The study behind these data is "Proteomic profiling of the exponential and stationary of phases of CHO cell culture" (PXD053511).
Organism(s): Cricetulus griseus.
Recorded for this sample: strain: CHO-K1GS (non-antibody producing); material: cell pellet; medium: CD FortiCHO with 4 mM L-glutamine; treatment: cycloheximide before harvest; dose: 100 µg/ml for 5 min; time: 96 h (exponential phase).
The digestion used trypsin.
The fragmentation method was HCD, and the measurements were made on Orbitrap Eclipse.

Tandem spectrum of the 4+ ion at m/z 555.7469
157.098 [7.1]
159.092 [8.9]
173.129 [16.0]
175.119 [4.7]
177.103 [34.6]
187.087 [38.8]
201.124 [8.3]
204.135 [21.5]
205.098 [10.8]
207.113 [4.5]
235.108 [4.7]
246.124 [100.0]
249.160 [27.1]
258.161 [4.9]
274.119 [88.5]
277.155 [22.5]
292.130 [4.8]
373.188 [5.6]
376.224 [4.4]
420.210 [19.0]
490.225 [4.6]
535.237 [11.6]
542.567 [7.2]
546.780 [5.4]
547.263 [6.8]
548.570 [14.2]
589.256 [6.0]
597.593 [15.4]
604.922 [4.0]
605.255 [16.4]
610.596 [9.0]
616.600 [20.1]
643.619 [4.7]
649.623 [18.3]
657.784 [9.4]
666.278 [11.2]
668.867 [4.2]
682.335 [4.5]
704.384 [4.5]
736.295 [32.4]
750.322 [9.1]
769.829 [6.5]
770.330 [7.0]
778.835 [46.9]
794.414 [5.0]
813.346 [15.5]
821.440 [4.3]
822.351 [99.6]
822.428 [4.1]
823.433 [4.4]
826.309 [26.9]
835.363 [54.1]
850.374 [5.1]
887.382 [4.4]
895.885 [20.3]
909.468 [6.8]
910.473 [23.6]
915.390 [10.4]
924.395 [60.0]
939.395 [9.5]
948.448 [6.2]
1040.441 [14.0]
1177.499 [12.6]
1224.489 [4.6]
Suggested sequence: SWVGFSGGQHHTIC(cam)MDSEGK [99%]
Modified residues: carbamidomethylation on C14
Molecular formula: C94H138N28O31S2
Matched intensity: 68%
Bond coverage: 15 of 19
Protein: Regulator of chromosome condensation (Rcc1, A0A9J7JUE9)
Residues: 341-360
Species: Cricetulus griseus
Neutral mass: 2218.958 Da
Peak labels:
157.098 [7.1] <int(VG)>
159.092 [8.9] <W immonium>
173.129 [16.0] <unknown>
175.119 [4.7] <unknown>
177.103 [34.6] <int(GF-CO)>
187.087 [38.8] <unknown>
201.124 [8.3] <unknown>
204.135 [21.5] <y2>
205.098 [10.8] <int(GF)>
207.113 [4.5] <int(FS-CO)>
235.108 [4.7] <int(FS)>
246.124 [100.0] <a2>
249.160 [27.1] <unknown>
258.161 [4.9] <unknown>
274.119 [88.5] <b2>
277.155 [22.5] <unknown>
292.130 [4.8] <int(GFS)>
373.188 [5.6] <b3>
376.224 [4.4] <unknown>
420.210 [19.0] <y4>
490.225 [4.6] <unknown>
535.237 [11.6] <y5>
542.567 [7.2] <unknown>
546.780 [5.4] <unknown>
547.263 [6.8] <unknown>
548.570 [14.2] <y15+++>
589.256 [6.0] <y10++>
597.593 [15.4] <y16+++>
604.922 [4.0] <unknown>
605.255 [16.4] <unknown>
610.596 [9.0] <unknown>
616.600 [20.1] <y17+++>
643.619 [4.7] <unknown>
649.623 [18.3] <y18+++>
657.784 [9.4] <y11++>
666.278 [11.2] <y6>
668.867 [4.2] <unknown>
682.335 [4.5] <unknown>
704.384 [4.5] <unknown>
736.295 [32.4] <unknown>
750.322 [9.1] <y13++>
769.829 [6.5] <y14-H2O++>
770.330 [7.0] <y14-H2O++ isotope>
778.835 [46.9] <y14++>
794.414 [5.0] <unknown>
813.346 [15.5] <y15-H2O++>
821.440 [4.3] <unknown>
822.351 [99.6] <y15++>
822.428 [4.1] <unknown>
823.433 [4.4] <unknown>
826.309 [26.9] <y7>
835.363 [54.1] <unknown>
850.374 [5.1] <unknown>
887.382 [4.4] <unknown>
895.885 [20.3] <y16++>
909.468 [6.8] <unknown>
910.473 [23.6] <unknown>
915.390 [10.4] <y17-H2O++>
924.395 [60.0] <y17++>
939.395 [9.5] <y8>
948.448 [6.2] <unknown>
1040.441 [14.0] <y9>
1177.499 [12.6] <y10>
1224.489 [4.6] <unknown>
Another precursor seems to contribute: YLVMDEADR/2 at m/z 556.26, with y1 = 175.12; b2 = 277.16; b3 = 376.22; y4 = 490.23; y5 = 605.26; y6 = 736.30; y7 = 835.36; y8 = 948.45